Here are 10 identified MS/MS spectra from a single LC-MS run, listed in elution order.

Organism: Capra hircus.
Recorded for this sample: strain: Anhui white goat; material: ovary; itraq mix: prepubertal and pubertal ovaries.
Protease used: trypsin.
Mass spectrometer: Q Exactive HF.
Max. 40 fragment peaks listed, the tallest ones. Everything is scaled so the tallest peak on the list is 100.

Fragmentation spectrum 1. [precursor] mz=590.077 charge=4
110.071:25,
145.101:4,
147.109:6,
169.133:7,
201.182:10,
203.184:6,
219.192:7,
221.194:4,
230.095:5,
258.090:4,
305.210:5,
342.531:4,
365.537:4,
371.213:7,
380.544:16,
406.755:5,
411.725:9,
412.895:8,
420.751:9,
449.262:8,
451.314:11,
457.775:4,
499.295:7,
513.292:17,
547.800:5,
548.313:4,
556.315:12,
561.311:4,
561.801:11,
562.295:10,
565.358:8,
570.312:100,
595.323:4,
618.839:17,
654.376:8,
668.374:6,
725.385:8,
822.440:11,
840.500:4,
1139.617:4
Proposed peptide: (itraq8)-RELHGQNPVVTPC(cam)NK(itraq8) - 0.99
PTMs: an iTRAQ 8-plex tag on the N-terminus, carbamidomethylation on C13 and an iTRAQ 8-plex tag on K15 | Elemental formula: C87[13C]14H169N31[15N]2O29S | Matched intensity: 72% | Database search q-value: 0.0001 | Precursor neutral mass: 2356.279 Da
Peak identities: 451.314 = y1; 565.358 = y2; 725.385 = y3; 822.440 = y4; 411.725 = y4^2; 561.311 = y7^2; 840.500 = b4; 420.751 = b4^2; 449.262 = b5^2; 513.292 = b6^2; 342.531 = b6^3; 1139.617 = b7; 570.312 = b7^2; 380.544 = b7^3; 618.839 = b8^2; 412.895 = b8^3; 668.374 = b9^2; 561.801 = b7-17^2; 230.095 = internal PC(cam)-28; 258.090 = internal PC(cam); 110.071 = immonium H; 305.210 = tag ion

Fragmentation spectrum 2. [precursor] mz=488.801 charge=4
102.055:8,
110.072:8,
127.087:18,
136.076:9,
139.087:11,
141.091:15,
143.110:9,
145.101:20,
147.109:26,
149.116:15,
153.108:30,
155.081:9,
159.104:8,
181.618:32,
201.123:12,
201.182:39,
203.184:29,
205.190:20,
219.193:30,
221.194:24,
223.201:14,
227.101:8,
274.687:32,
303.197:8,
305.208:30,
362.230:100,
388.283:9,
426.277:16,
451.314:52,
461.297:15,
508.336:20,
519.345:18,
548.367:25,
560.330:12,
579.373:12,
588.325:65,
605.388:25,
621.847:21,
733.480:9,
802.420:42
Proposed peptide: (itraq8)-GPEVDIK(itraq8)GPK(itraq8) - 0.98
PTMs: an iTRAQ 8-plex tag on the N-terminus, an iTRAQ 8-plex tag on K7 and an iTRAQ 8-plex tag on K10 | Elemental formula: C67[13C]21H150N21[15N]3O24 | Matched intensity: 50% | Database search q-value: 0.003 | Precursor neutral mass: 1951.175 Da
Peak identities: 451.314 = y1; 548.367 = y2; 274.687 = y2^2; 605.388 = y3; 303.197 = y3^2; 519.345 = y4^2; 362.230 = b1; 588.325 = b3; 802.420 = b5; 560.330 = a3; 127.087 = internal GP-28; 155.081 = internal GP; 227.101 = internal PE; 102.055 = immonium E; 305.208 = tag ion

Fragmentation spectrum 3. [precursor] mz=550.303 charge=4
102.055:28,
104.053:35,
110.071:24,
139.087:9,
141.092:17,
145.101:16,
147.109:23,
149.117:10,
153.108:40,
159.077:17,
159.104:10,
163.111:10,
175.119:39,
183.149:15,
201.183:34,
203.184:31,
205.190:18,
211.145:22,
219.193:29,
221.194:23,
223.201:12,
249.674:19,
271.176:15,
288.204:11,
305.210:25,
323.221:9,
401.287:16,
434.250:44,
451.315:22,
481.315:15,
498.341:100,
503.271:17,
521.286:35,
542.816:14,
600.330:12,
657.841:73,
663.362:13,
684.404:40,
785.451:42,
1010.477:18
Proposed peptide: (itraq8)-ESMK(itraq8)DDVTGEPLIR - 0.99
PTMs: an iTRAQ 8-plex tag on the N-terminus and an iTRAQ 8-plex tag on K4 | Elemental formula: C80[13C]14H160N24[15N]2O31S | Matched intensity: 65% | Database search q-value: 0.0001 | Precursor neutral mass: 2197.183 Da
Peak identities: 175.119 = y1; 288.204 = y2; 401.287 = y3; 498.341 = y4; 249.674 = y4^2; 684.404 = y6; 785.451 = y7; 434.250 = b1; 521.286 = b2; 542.816 = b4^2; 600.330 = b5^2; 657.841 = b6^2; 271.176 = y2-17; 481.315 = y4-17; 503.271 = b2-18; 159.077 = internal TG; 183.149 = internal PL-28; 211.145 = internal PL; 663.362 = internal K(itraq8)DD; 102.055 = immonium E; 104.053 = immonium M; 305.210 = tag ion

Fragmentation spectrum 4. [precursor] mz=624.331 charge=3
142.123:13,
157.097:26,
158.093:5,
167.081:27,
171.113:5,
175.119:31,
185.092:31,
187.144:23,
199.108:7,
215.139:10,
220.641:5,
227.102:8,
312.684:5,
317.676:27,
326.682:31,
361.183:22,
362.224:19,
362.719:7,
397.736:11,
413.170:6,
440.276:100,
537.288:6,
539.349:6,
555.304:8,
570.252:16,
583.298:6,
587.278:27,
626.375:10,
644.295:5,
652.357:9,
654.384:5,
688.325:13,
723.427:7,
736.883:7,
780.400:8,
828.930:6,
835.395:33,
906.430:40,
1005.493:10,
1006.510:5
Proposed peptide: (itraq8)-ITPSYVAFTPEGER - 0.99
PTMs: an iTRAQ 8-plex tag on the N-terminus | Elemental formula: C78[13C]7H131N20[15N]O26 | Matched intensity: 30% | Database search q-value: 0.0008 | Precursor neutral mass: 1869.971 Da
Peak identities: 175.119 = y1; 361.183 = y3; 587.278 = y5; 688.325 = y6; 835.395 = y7; 906.430 = y8; 1005.493 = y9; 158.093 = y1-17; 570.252 = y5-17

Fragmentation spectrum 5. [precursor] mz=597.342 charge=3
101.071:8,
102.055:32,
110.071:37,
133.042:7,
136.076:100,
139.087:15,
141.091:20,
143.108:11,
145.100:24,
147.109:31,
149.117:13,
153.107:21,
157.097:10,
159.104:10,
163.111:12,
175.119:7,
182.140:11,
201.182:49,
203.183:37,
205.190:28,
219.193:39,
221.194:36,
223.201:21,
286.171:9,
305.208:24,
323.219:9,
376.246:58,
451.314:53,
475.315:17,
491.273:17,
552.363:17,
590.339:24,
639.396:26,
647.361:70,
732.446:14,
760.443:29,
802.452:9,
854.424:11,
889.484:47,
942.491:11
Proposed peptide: (itraq8)-AVDGIEVYSTK(itraq8) - 0.99
PTMs: an iTRAQ 8-plex tag on the N-terminus and an iTRAQ 8-plex tag on K11 | Elemental formula: C66[13C]14H132N18[15N]2O25 | Matched intensity: 51% | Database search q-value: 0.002 | Precursor neutral mass: 1789.004 Da
Peak identities: 451.314 = y1; 552.363 = y2; 639.396 = y3; 802.452 = y4; 376.246 = b1; 475.315 = b2; 590.339 = b3; 647.361 = b4; 760.443 = b5; 889.484 = b6; 732.446 = a5; 102.055 = immonium E; 136.076 = immonium Y; 305.208 = tag ion

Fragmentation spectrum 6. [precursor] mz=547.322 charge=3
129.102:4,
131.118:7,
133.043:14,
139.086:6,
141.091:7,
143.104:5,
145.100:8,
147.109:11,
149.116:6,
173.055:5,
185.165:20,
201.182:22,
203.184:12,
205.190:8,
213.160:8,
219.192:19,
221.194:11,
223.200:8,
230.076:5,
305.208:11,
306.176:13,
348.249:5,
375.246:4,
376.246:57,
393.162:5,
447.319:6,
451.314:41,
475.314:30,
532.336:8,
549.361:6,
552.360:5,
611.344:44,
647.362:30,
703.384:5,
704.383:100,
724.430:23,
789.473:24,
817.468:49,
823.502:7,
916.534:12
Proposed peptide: (itraq8)-AVGDGIVLC(cam)K(itraq8) - 0.99
PTMs: an iTRAQ 8-plex tag on the N-terminus, carbamidomethylation on C9 and an iTRAQ 8-plex tag on K10 | Elemental formula: C58[13C]14H126N18[15N]2O20S | Matched intensity: 76% | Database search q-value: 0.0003 | Precursor neutral mass: 1638.944 Da
Peak identities: 451.314 = y1; 611.344 = y2; 306.176 = y2^2; 724.430 = y3; 823.502 = y4; 376.246 = b1; 475.314 = b2; 532.336 = b3; 647.362 = b4; 704.383 = b5; 817.468 = b6; 916.534 = b7; 348.249 = a1; 447.319 = a2; 789.473 = a6; 173.055 = internal GD; 185.165 = internal IV-28; 213.160 = internal IV; 230.076 = internal GDG; 133.043 = immonium C(cam); 305.208 = tag ion

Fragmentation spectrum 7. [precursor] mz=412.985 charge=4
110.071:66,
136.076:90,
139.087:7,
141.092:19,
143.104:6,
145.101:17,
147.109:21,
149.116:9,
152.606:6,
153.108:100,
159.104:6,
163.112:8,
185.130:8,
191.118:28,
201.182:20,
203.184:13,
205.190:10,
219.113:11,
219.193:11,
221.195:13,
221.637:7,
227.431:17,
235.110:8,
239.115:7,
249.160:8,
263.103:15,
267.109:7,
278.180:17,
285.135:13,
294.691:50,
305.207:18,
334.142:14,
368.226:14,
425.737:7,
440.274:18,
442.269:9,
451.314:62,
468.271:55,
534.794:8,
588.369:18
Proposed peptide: (itraq8)-YIAFDFHK(itraq8) - 0.99
PTMs: an iTRAQ 8-plex tag on the N-terminus and an iTRAQ 8-plex tag on K8 | Elemental formula: C66[13C]14H117N17[15N]2O18 | Matched intensity: 52% | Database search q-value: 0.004 | Precursor neutral mass: 1647.911 Da
Peak identities: 451.314 = y1; 588.369 = y2; 294.691 = y2^2; 368.226 = y3^2; 425.737 = y4^2; 534.794 = y6^2; 468.271 = b1; 440.274 = a1; 191.118 = internal AF-28; 219.113 = internal AF; 263.103 = internal FD; 110.071 = immonium H; 136.076 = immonium Y

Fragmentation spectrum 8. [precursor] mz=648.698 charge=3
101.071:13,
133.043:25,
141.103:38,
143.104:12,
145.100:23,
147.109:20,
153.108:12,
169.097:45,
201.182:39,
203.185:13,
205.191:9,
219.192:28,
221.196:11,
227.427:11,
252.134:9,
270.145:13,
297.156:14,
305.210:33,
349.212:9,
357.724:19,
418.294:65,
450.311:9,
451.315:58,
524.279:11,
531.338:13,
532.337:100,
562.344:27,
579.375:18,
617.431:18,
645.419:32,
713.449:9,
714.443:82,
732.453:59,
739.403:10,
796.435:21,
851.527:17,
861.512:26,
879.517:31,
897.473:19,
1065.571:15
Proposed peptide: (itraq8)-LNISFPATGC(cam)QK(itraq8) - 0.99
PTMs: an iTRAQ 8-plex tag on the N-terminus, carbamidomethylation on C10 and an iTRAQ 8-plex tag on K12 | Elemental formula: C72[13C]14H142N22[15N]2O24S | Matched intensity: 70% | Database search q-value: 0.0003 | Precursor neutral mass: 1943.072 Da
Peak identities: 451.315 = y1; 579.375 = y2; 739.403 = y3; 897.473 = y5; 1065.571 = y7; 418.294 = b1; 532.337 = b2; 645.419 = b3; 732.453 = b4; 879.517 = b5; 562.344 = y2-17; 524.279 = y7-18^2; 714.443 = b4-18; 861.512 = b5-18; 617.431 = a3; 851.527 = a5; 169.097 = internal PA; 252.134 = internal PAT-18; 270.145 = internal PAT; 101.071 = immonium Q; 133.043 = immonium C(cam); 305.210 = tag ion

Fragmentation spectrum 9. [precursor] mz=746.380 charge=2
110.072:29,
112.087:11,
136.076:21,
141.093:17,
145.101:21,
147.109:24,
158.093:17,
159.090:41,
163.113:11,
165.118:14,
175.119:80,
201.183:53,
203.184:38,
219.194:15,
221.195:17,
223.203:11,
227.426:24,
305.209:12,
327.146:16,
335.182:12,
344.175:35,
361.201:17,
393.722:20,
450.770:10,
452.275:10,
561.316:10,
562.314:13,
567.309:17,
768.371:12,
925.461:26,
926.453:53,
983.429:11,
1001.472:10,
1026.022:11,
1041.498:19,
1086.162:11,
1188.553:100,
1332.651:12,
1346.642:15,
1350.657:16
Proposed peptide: (itraq8)-FDNSYSLWR - 0.99
PTMs: an iTRAQ 8-plex tag on the N-terminus | Elemental formula: C62[13C]7H98N17[15N]O19 | Matched intensity: 33% | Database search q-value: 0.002 | Precursor neutral mass: 1490.745 Da
Peak identities: 175.119 = y1; 361.201 = y2; 561.316 = y4; 925.461 = y7; 452.275 = b1; 567.309 = b2; 768.371 = b4; 158.093 = y1-17; 344.175 = y2-17; 112.087 = immonium R-17; 136.076 = immonium Y; 159.090 = immonium W

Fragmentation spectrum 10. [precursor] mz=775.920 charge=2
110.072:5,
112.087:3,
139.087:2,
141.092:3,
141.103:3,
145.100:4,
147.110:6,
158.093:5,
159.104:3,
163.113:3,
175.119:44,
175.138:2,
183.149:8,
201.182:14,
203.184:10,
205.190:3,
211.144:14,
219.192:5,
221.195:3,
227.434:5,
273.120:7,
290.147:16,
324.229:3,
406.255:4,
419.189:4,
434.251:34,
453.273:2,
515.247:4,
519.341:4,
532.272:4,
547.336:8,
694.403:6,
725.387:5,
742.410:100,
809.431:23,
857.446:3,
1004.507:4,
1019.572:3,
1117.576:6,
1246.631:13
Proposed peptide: (itraq8)-ELFDPIIEDR - 0.99
PTMs: an iTRAQ 8-plex tag on the N-terminus | Elemental formula: C63[13C]7H111N16[15N]O22 | Matched intensity: 79% | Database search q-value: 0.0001 | Precursor neutral mass: 1549.825 Da
Peak identities: 175.119 = y1; 290.147 = y2; 419.189 = y3; 532.272 = y4; 742.410 = y6; 857.446 = y7; 1004.507 = y8; 1117.576 = y9; 434.251 = b1; 547.336 = b2; 694.403 = b3; 809.431 = b4; 1019.572 = b6; 158.093 = y1-17; 273.120 = y2-17; 515.247 = y4-17; 725.387 = y6-17; 406.255 = a1; 519.341 = a2; 183.149 = internal PI-28; 211.144 = internal PI; 324.229 = internal PII; 453.273 = internal PIIE; 112.087 = immonium R-17